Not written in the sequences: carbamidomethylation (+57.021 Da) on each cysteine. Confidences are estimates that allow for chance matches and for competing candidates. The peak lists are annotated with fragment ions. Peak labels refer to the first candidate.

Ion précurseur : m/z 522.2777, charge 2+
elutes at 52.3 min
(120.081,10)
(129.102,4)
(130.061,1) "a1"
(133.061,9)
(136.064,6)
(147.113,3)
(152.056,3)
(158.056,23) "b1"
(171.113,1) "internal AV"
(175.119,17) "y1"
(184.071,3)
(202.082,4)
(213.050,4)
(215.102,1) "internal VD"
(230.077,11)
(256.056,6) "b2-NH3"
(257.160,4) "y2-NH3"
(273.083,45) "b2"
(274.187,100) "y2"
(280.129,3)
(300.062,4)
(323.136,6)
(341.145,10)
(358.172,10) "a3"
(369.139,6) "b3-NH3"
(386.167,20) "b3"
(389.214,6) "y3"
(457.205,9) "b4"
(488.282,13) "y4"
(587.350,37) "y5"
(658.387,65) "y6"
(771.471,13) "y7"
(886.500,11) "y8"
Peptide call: (carb)-NDLAVVDVR (prob. 0.85)
Monoisotopic mass: 1042.5407 Da
Precursor mass error: +0.1 ppm
Share of listed intensity explained: 83%
Bonds covered: 8 of 8
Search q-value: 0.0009
Taxon: Homo sapiens

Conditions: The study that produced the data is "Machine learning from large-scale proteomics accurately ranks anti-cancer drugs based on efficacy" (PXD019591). Sample origin: Homo sapiens. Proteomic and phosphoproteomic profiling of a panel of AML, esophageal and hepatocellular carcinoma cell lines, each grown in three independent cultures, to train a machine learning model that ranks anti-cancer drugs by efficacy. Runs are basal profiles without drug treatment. Peptides were generated by digestion with trypsin. Acquisition was done on Q Exactive Plus.